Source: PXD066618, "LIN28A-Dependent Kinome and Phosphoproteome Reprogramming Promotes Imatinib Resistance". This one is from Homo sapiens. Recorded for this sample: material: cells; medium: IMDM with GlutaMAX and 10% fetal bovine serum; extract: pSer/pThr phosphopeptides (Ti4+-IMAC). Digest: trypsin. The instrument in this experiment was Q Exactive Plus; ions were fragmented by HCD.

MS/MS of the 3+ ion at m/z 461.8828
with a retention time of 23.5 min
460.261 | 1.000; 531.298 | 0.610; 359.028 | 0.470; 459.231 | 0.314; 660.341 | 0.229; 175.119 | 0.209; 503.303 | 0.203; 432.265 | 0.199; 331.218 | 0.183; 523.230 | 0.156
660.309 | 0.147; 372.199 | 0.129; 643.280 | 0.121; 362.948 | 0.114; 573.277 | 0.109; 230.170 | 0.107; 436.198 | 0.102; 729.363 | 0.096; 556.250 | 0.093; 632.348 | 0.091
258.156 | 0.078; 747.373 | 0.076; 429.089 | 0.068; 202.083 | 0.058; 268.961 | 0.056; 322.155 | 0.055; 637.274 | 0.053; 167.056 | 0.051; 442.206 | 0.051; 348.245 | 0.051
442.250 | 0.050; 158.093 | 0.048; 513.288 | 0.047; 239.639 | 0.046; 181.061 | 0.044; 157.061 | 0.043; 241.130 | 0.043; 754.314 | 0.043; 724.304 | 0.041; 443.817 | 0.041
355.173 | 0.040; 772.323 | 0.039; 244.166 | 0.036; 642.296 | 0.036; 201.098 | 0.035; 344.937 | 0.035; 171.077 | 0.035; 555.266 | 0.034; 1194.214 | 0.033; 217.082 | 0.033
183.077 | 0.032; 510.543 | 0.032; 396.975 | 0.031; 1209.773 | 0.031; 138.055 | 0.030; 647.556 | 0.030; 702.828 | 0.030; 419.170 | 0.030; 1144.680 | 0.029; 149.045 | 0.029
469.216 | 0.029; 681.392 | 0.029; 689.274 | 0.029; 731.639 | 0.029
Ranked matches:
1) [+229.1629]-TEAESNSNM[+15.9949]R: 0.99
Formula: C50[13C]4H91N16[15N]O23S | Calculated mass: 1382.6299 Da | Precursor mass error: -2.4 ppm | Source protein: Pericentriolar material 1 protein (PCM1, Q15154) | Position in protein: 1532-1541 | Protein's organism: Homo sapiens | Measured neutral mass: 1382.627 Da
Fragment ions:
ion	m/z
y1	175.119
y2	322.155
y3	436.198
y4	523.230
y5	637.274
y6	724.304
b1	331.218
b2	460.261
b3	531.298
b4	660.341
b5	747.373
y1-NH3	158.093
y2-CH4SO	258.156
y3-CH4SO	372.199
y3-NH3	419.170
y4-CH4SO	459.231
y5-CH4SO	573.277
y6-CH4SO	660.309
b2-H2O	442.250
b3-H2O	513.288
b5-H2O	729.363
a2	432.265
a3	503.303
a4	632.348
internal SN	202.083
internal ES	217.082
whole tag	230.170